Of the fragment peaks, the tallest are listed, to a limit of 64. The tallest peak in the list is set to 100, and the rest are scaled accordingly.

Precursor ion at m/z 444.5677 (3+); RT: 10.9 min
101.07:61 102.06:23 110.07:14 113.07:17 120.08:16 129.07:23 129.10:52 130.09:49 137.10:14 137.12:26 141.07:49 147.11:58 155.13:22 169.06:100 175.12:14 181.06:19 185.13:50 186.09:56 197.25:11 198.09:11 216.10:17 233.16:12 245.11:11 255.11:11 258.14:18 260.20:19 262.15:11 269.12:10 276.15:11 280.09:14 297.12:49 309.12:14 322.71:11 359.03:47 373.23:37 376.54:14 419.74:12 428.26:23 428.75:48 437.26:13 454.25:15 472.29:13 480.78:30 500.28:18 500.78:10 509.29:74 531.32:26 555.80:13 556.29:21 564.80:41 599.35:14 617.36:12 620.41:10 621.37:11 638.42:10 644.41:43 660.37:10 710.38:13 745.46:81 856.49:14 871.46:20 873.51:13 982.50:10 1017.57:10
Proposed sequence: EGQGSQTLRVEK - 0.99
Molecular formula: C54H94N18O21
Calculated mass: 1330.6841 Da
Protein match: Proton-coupled zinc antiporter SLC30A9, mitochondrial (SLC30A9, Q6PML9)
Taxon: Homo sapiens
Precursor neutral mass: 1330.681 Da
Explained peaks: {"101.07": "Q immonium", "102.06": "a1", "129.10": "y1-H2O", "130.09": "y1-NH3", "147.11": "y1", "169.06": "b2-H2O", "186.09": "int(GQ)", "198.09": "int(SQ-H2O)", "216.10": "int(SQ)", "258.14": "y2-H2O", "276.15": "y2", "297.12": "b3-H2O", "322.71": "y5++", "373.23": "y6++", "428.26": "y7-H2O++", "428.75": "y7-NH3++", "437.26": "y7++", "480.78": "y8++", "500.28": "y9-H2O++", "500.78": "y9-NH3++", "509.29": "y9++", "531.32": "y4", "564.80": "y10-NH3++", "644.41": "y5", "745.46": "y6", "856.49": "y7-NH3", "873.51": "y7", "1017.57": "y9"}

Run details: The origin of the sample is Homo sapiens. The sample: strain: HEK293; material: cells; extract: total proteome; method: SILAC labelling; fraction: 09. Protein cleavage by trypsin. The experiment used HCD for fragmentation.